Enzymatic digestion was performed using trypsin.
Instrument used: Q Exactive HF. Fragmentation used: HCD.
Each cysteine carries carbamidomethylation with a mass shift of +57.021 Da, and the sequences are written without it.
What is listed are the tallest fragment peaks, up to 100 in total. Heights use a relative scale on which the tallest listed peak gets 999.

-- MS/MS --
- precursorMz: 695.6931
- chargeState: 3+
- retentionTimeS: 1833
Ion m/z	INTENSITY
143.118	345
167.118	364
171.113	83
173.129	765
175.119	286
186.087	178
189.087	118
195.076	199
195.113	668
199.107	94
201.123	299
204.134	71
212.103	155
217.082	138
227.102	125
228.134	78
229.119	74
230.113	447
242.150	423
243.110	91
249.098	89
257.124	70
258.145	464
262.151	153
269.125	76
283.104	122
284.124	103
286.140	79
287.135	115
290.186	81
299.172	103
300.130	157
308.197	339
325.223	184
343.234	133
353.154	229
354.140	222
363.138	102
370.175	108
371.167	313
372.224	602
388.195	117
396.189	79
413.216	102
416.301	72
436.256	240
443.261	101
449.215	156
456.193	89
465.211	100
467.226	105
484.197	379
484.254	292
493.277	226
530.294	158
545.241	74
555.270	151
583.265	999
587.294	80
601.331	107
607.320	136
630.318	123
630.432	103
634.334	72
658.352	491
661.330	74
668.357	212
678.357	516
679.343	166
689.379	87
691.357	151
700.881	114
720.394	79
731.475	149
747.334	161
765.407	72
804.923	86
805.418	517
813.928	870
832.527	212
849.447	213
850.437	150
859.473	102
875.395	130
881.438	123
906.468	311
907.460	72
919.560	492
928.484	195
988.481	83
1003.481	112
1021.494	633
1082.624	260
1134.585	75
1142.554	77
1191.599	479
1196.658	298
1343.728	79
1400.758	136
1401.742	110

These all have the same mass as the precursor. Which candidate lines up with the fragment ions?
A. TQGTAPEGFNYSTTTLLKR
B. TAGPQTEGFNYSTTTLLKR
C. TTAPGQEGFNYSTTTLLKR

Final answer: A, TQGTAPEGFNYSTTTLLKR.

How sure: firm
What each peak is:
ion	m/z
y1	175.119
y3	416.301
y5	630.432
y6	731.475
y7	832.527
y8	919.560
y9	1082.624
y10	1196.658
y11	1343.728
y12	1400.758
y12(2+)	700.881
y13(2+)	765.407
y14(2+)	813.928
y15(2+)	849.447
y17(2+)	928.484
b2	230.113
b3	287.135
y14-H2O(2+)	804.923
y14-NH3(2+)	805.418
b2-H2O	212.103
b3-H2O	269.125
b4-H2O	370.175
internal PEG	284.124
Looks chimeric with: SIGIDTFGASAPAGK, 2+, precursor 696.36. Ions: b2 201.123, y2 204.134, b3 258.145, y4 372.224, y5 443.261, y6 530.294, y7 601.331, y8 658.352, y10 906.468, y11 1021.494, y12 1134.585, y13 1191.599